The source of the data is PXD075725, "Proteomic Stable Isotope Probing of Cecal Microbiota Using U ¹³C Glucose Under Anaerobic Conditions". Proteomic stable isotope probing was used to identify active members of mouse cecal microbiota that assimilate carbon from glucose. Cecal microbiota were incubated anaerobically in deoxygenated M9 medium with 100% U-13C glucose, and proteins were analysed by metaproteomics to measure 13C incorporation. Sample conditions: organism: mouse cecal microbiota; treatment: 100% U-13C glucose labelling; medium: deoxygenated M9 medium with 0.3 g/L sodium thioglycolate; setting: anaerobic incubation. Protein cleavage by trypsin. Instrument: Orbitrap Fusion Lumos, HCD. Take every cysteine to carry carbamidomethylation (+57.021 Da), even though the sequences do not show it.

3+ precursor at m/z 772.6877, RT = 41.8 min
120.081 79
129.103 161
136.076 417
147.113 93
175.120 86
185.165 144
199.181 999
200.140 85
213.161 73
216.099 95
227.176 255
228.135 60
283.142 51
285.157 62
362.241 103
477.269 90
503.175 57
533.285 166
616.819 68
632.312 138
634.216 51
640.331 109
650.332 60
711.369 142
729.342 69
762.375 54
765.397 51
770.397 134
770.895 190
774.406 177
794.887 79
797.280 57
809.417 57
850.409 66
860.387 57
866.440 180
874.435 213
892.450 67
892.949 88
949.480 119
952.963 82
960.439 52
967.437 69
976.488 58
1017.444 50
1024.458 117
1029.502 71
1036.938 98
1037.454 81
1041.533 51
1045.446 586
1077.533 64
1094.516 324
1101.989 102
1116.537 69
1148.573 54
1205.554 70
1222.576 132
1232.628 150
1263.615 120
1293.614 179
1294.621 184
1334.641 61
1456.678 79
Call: IIGDNTDMYAQGYYAYDSKK
Est. probability: 99%
Modified residues: none
Calculated monoisotopic mass: 2315.0416 Da
Precursor mass error: -0.1 ppm
Matched intensity: 56%
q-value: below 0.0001
Order taken from the database: G3-D7, G12-Y13, S18-K19
What each peak is: 147.113 y1, 362.241 y3, 477.269 y4, 640.331 y5, 711.369 y6, 874.435 y7, 1094.516 y9, 1222.576 y10, 1293.614 y11, 1456.678 y12, 1045.446 y18^2+, 1101.989 y19^2+, 227.176 b2, 729.342 b7, 860.387 b8, 129.103 y1-18, 1205.554 y10-17, 1036.938 y18-17^2+, 199.181 a2, 216.099 int NT, 136.076 imm Y, 1294.621 y11 iso1